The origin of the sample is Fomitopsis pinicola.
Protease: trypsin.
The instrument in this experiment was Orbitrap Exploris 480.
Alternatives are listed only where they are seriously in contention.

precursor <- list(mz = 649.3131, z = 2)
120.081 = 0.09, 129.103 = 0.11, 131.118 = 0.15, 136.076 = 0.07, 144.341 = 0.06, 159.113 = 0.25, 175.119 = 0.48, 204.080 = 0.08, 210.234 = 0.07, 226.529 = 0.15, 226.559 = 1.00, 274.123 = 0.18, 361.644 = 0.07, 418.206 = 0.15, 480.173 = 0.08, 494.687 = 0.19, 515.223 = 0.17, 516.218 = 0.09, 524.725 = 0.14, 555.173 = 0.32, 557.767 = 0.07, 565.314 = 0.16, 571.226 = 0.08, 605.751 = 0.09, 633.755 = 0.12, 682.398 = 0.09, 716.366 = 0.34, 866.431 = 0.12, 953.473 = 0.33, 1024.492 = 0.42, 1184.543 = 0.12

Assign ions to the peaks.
{"y1 +R": 175.119, "y4 +NYI": 565.314, "y7 +SVD": 866.431, "y8 +S": 953.473, "y10 +C[Carbamidomethyl]A": 1184.543, "b2 +IC[Carbamidomethyl]": 274.123, "immonium Y": 136.076}

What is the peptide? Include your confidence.
IC[Carbamidomethyl]ASSVDNYIR
Reliability: 0.99

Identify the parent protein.
Uncharacterized protein (FOMPIDRAFT_1031620, S8E448, Fomitopsis schrenkii), residues 269 to 279.

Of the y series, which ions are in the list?
y1, y4, y7, y8 and y10.

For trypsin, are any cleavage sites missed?
It has none.

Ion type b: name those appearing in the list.
b2.